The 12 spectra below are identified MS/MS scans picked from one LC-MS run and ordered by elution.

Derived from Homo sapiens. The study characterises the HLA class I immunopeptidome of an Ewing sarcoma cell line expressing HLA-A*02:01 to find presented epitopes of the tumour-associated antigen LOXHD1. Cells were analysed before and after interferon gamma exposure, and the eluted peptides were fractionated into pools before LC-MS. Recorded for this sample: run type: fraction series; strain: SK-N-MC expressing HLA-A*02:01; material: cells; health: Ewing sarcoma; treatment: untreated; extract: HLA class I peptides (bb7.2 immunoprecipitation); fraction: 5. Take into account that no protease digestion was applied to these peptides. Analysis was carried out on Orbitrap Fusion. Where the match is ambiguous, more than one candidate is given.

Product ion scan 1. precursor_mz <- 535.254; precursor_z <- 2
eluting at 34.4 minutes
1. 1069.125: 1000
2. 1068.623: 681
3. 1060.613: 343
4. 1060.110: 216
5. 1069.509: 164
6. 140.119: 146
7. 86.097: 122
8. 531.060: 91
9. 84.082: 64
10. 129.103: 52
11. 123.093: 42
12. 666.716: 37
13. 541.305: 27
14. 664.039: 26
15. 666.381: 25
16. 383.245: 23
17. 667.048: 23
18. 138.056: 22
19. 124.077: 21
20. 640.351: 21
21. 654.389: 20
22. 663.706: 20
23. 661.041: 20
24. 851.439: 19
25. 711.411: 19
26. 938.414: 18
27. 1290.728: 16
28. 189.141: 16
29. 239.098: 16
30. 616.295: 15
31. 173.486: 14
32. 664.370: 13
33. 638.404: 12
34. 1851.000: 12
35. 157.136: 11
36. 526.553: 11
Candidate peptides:
  AM[Oxidation]DQAKYNL 90%
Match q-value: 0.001 | Protein match: Heparan sulfate 2-O-sulfotransferase 1 (HS2ST1, Q7LGA3) | Neutral mass: 1068.493 Da
Interpreted peaks: {"84.082": "immonium K-NH3", "86.097": "immonium L/I", "851.439": "y7", "938.414": "b8"}

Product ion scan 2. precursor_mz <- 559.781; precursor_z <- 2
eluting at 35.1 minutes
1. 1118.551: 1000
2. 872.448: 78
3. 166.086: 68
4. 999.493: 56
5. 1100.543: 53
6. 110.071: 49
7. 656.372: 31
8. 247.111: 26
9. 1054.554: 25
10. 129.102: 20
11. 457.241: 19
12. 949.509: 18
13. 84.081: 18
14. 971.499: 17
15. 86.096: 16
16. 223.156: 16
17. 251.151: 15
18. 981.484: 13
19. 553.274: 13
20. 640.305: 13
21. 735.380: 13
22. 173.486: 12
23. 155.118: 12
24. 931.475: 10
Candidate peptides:
  VM[Oxidation]SSQLHSLT 90%
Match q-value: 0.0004 | Protein match: Neuroguidin (NGDN, Q8NEJ9) | Neutral mass: 1117.547 Da
Interpreted peaks: {"86.096": "immonium L/I", "110.071": "immonium H", "247.111": "b2", "457.241": "y4", "735.380": "b7-CH4SO", "872.448": "y8", "971.499": "a9", "981.484": "b9-H2O", "999.493": "b9", "1118.551": "parent"}

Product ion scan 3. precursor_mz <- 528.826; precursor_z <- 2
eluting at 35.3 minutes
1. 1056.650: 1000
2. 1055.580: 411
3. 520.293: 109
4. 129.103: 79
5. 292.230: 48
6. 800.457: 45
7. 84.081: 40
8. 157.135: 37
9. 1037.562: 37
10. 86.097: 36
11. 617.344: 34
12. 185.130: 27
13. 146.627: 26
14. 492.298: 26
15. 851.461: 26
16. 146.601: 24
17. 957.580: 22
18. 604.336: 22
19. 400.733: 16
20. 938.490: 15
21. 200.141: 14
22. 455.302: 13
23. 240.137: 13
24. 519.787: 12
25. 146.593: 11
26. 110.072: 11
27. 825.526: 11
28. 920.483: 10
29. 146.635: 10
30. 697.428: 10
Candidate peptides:
  ALAKAIEKNV 90%
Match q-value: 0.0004 | Protein match: cAMP-dependent protein kinase type I-alpha regulatory subunit (PRKAR1A, P10644) | Neutral mass: 1055.637 Da
Interpreted peaks: {"84.081": "immonium K-NH3", "86.097": "immonium L/I", "157.135": "a2", "185.130": "b2", "455.302": "b5", "697.428": "b7", "825.526": "b8"}

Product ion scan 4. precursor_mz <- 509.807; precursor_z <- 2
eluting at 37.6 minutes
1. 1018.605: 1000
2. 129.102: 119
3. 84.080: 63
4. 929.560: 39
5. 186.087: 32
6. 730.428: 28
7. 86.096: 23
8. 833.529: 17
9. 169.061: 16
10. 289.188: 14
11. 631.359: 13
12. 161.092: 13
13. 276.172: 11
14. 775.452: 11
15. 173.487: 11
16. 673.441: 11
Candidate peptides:
  GQFKGLVKAA 90%
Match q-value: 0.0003 | Protein match: RRP12-like protein (RRP12, Q5JTH9) | Neutral mass: 1017.599 Da
Interpreted peaks: {"84.080": "immonium K-NH3", "86.096": "immonium L/I", "161.092": "y2", "169.061": "b2-NH3", "186.087": "b2", "289.188": "y3", "631.359": "b6", "730.428": "b7", "833.529": "y8", "929.560": "b9", "1018.605": "parent"}

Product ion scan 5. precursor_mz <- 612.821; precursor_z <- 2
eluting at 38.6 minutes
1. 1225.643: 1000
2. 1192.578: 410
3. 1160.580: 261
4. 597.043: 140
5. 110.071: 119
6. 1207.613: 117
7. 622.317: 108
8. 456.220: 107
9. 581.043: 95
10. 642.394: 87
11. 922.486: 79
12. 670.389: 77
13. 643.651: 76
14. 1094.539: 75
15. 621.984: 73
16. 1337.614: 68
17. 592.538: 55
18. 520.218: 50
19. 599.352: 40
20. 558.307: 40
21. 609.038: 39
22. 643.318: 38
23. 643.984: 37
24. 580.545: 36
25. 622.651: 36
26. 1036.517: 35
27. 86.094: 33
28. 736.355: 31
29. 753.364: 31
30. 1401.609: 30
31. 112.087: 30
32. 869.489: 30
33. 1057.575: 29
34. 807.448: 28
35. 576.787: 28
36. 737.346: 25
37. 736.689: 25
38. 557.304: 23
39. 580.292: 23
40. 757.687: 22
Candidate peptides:
  RLIESAHDNGL 90%
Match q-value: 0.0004 | Protein match: Cyclin-G1 (CCNG1, P51959) | Neutral mass: 1223.627 Da
Interpreted peaks: {"86.094": "immonium L/I", "110.071": "immonium H", "112.087": "immonium R-NH3", "599.352": "b5", "642.394": "a6", "670.389": "b6", "807.448": "b7", "1036.517": "b9"}

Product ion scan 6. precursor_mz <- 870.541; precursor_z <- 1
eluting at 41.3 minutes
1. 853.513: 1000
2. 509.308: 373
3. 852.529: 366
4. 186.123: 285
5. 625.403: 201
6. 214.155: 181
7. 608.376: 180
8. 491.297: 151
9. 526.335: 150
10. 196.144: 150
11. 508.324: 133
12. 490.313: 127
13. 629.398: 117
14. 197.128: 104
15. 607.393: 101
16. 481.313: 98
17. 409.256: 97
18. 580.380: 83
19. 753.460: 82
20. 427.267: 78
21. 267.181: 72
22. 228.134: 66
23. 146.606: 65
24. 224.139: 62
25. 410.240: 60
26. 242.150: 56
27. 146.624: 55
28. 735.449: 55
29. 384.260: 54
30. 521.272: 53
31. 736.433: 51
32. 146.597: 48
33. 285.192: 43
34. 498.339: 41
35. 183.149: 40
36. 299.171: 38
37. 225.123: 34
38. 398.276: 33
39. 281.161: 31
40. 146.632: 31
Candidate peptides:
  QIGKVVQV 99%
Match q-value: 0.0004 | Neutral mass: 869.534 Da
Interpreted peaks: {"186.123": "internal GK", "214.155": "a2", "228.134": "y2-H2O", "242.150": "b2", "285.192": "internal GKV", "299.171": "b3", "384.260": "internal GKVV", "398.276": "internal IGKV", "409.256": "b4-H2O", "410.240": "b4-NH3", "427.267": "b4", "498.339": "a5", "508.324": "b5-H2O", "509.308": "b5-NH3", "526.335": "b5", "607.393": "b6-H2O", "608.376": "b6-NH3", "625.403": "b6", "629.398": "y6", "735.449": "b7-H2O", "736.433": "b7-NH3", "753.460": "b7", "852.529": "parent-H2O", "853.513": "parent-NH3"}

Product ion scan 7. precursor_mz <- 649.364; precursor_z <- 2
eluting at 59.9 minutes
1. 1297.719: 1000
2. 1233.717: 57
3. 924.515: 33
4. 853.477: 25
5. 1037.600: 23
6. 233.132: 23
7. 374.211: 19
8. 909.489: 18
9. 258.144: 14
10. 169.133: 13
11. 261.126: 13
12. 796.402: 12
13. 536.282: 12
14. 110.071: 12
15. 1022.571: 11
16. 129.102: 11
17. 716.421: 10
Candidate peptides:
  M[Oxidation]LLAHVDLIEK 99%
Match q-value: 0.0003 | Protein match: DNA-directed RNA polymerases I, II, and III subunit RPABC5 (POLR2L, P62875) | Neutral mass: 1296.713 Da
Interpreted peaks: {"110.071": "immonium H", "129.102": "y1-H2O", "233.132": "a2", "258.144": "y2-H2O", "261.126": "b2", "374.211": "b3", "716.421": "y6", "796.402": "b7", "853.477": "y7", "909.489": "b8", "924.515": "y8", "1022.571": "b9", "1037.600": "y9", "1297.719": "parent"}

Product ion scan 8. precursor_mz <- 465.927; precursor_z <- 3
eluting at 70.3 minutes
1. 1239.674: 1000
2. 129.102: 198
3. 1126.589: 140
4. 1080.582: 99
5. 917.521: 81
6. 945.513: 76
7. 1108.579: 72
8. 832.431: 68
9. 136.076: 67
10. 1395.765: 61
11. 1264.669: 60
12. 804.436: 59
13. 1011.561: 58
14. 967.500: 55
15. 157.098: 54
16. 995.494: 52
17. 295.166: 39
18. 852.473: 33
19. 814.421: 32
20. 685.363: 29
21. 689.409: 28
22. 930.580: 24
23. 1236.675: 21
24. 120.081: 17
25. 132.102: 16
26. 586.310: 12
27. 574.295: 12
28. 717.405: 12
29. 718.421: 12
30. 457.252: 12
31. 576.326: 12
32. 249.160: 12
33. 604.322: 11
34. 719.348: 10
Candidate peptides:
  GVIDDRGKFIYI 90%
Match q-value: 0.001 | Protein match: DDRGK domain-containing protein 1 (DDRGK1, Q96HY6) | Neutral mass: 1394.759 Da
Interpreted peaks: {"120.081": "immonium F", "129.102": "a2", "132.102": "y1", "136.076": "immonium Y", "157.098": "b2", "295.166": "y2", "457.252": "internal DRGK", "1011.561": "y8", "1108.579": "y9-H2O", "1126.589": "y9", "1236.675": "a11", "1239.674": "y10", "1264.669": "b11", "1395.765": "parent"}

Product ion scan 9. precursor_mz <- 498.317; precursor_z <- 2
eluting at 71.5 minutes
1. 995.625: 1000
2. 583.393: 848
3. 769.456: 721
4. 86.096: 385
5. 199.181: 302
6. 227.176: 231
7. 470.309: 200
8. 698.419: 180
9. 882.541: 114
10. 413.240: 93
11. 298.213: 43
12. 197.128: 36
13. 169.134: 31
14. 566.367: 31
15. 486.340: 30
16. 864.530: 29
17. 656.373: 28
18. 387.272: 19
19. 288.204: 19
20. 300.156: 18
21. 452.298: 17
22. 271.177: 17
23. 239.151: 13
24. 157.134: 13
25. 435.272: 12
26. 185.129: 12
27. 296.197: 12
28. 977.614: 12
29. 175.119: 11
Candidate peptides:
  LLADPVVRI 99%
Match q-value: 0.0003 | Protein match: Stearoyl-CoA desaturase 5 (SCD5, Q86SK9) | Neutral mass: 994.619 Da
Interpreted peaks: {"86.096": "immonium L/I", "157.134": "internal LA-CO", "169.134": "internal PV-CO", "185.129": "internal LA", "197.128": "internal PV", "199.181": "a2", "227.176": "b2", "271.177": "y2-NH3", "288.204": "y2", "296.197": "internal PVV", "298.213": "b3", "300.156": "internal LAD", "387.272": "y3", "413.240": "b4", "452.298": "internal PVVR", "486.340": "y4", "566.367": "y5-NH3", "583.393": "y5", "698.419": "y6", "769.456": "y7", "864.530": "b8", "882.541": "y8", "995.625": "parent"}

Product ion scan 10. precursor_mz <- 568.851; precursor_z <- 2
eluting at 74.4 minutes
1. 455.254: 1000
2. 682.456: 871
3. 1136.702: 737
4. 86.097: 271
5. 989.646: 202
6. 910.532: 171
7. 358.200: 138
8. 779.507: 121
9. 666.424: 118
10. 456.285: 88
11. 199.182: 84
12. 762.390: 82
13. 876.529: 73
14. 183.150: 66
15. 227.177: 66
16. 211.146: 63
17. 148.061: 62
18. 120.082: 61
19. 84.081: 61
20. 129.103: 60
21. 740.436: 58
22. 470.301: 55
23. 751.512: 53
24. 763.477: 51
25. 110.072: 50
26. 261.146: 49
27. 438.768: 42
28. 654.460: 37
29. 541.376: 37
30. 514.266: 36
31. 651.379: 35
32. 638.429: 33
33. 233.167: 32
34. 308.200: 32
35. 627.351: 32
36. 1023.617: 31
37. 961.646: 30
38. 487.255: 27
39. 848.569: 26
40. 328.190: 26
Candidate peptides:
  ILKDVIPPLE 99%
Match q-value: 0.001 | Protein match: Rho GTPase-activating protein 15 (ARHGAP15, Q53QZ3) | Neutral mass: 1135.687 Da
Interpreted peaks: {"84.081": "immonium K-NH3", "86.097": "immonium L/I", "148.061": "y1", "183.150": "internal IP-CO", "199.182": "a2", "211.146": "internal IP", "227.177": "b2", "261.146": "y2", "308.200": "internal IPP", "328.190": "internal DVI", "358.200": "y3", "455.254": "y4", "456.285": "internal LKDV", "470.301": "b4", "654.460": "a6", "682.456": "b6", "751.512": "a7", "779.507": "b7", "910.532": "y8", "961.646": "a9", "989.646": "b9", "1023.617": "y9", "1136.702": "parent"}

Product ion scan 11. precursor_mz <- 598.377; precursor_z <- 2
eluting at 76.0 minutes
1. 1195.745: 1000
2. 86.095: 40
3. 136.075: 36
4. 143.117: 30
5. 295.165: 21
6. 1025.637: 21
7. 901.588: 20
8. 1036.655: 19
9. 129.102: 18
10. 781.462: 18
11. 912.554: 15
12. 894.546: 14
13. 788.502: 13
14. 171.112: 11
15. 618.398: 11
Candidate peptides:
  GLLTKKFIYL 85%
  LGLLTKKFIY 5%
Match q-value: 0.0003 | Protein match: Transcription factor E2F2 (E2F2, Q14209) | Neutral mass: 1194.739 Da
Interpreted peaks, taking the likeliest candidate: {"86.095": "immonium L/I", "136.075": "immonium Y", "143.117": "a2", "171.112": "b2", "295.165": "y2", "788.502": "b7", "894.546": "y7-H2O", "901.588": "b8", "912.554": "y7", "1025.637": "y8", "1195.745": "parent"}

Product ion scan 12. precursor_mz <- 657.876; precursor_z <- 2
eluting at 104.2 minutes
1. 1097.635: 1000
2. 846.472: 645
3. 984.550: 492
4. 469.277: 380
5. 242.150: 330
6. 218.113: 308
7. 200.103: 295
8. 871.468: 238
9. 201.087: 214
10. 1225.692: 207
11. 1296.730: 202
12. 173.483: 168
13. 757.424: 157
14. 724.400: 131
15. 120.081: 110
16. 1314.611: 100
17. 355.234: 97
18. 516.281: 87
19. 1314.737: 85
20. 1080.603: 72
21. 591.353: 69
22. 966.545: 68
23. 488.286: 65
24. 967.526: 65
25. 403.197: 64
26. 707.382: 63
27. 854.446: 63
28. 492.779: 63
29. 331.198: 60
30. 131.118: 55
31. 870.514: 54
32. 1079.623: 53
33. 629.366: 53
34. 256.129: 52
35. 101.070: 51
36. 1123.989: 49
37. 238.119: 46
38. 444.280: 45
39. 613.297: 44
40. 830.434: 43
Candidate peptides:
  LQLNPGTFLIQA 99%
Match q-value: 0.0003 | Protein match: Transcription factor Sp3 (SP3, Q02447) | Neutral mass: 1313.737 Da
Interpreted peaks: {"101.070": "immonium Q", "120.081": "immonium F", "200.103": "y2-H2O", "201.087": "y2-NH3", "218.113": "y2", "238.119": "internal PGT-H2O", "242.150": "b2", "256.129": "internal PGT", "331.198": "y3", "355.234": "b3", "403.197": "internal PGTF", "444.280": "y4", "469.277": "b4", "516.281": "internal PGTFL", "591.353": "y5", "629.366": "internal PGTFLI", "724.400": "b7", "846.472": "y8", "854.446": "b8-NH3", "871.468": "b8", "966.545": "b9-H2O", "967.526": "b9-NH3", "984.550": "b9", "1079.623": "b10-H2O", "1080.603": "b10-NH3", "1097.635": "b10", "1225.692": "b11", "1314.737": "parent"}